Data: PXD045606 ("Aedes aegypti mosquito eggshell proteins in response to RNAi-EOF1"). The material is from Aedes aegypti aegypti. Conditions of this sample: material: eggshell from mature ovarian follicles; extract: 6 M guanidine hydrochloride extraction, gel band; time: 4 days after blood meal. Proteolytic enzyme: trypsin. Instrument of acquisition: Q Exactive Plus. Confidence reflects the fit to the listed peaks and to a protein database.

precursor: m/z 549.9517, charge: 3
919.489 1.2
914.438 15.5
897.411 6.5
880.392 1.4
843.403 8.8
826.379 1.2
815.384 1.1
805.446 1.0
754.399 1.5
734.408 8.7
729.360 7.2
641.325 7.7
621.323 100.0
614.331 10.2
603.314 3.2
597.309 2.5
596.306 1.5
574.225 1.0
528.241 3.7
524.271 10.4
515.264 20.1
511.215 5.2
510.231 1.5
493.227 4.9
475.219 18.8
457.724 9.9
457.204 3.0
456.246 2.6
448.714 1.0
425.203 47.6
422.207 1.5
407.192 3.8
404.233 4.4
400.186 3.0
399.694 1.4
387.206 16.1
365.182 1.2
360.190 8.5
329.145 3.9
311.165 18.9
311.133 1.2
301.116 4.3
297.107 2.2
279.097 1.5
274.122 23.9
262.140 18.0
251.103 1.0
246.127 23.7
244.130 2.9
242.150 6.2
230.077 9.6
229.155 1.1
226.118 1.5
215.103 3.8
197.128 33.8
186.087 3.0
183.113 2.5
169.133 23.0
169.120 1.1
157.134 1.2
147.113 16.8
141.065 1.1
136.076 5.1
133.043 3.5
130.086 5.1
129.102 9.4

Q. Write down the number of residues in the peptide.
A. Number of residues: 14.

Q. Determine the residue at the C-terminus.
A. Lysine (K)

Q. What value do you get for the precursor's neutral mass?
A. Computed: 1646.833 Da. Method: (m/z − 1.00728) × 3.

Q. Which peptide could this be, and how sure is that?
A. C(+57.02)LLQVDNAIPVYDK
Certainty: high, 99%

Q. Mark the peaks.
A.
129.102	y1-H2O
130.086	y1-NH3
133.043	a1
136.076	imm Y
147.113	y1
169.133	int. PV-CO
186.087	int. NA
197.128	int. PV
215.103	int. VD
230.077	int. DN
242.150	int. LQ
244.130	y2-H2O
246.127	a2
251.103	int. YD-CO
262.140	y2
274.122	b2
279.097	int. YD
301.116	int. DNA
311.165	y5 2+
329.145	int. VDN
360.190	int. PVY
387.206	b3
407.192	y3-H2O
425.203	y3
456.246	int. LQVD
457.204	int. QVDN
475.219	int. PVYD
515.264	b4
524.271	y4
597.309	b5-NH3
603.314	y5-H2O
614.331	b5
621.323	y5
729.360	b6
734.408	y6
805.446	y7
826.379	b7-NH3
843.403	b7
897.411	b8-NH3
914.438	b8
919.489	y8

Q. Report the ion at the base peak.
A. Identity of m/z 621.323: y5 - the last 5 residues (PVYDK), charge 1+.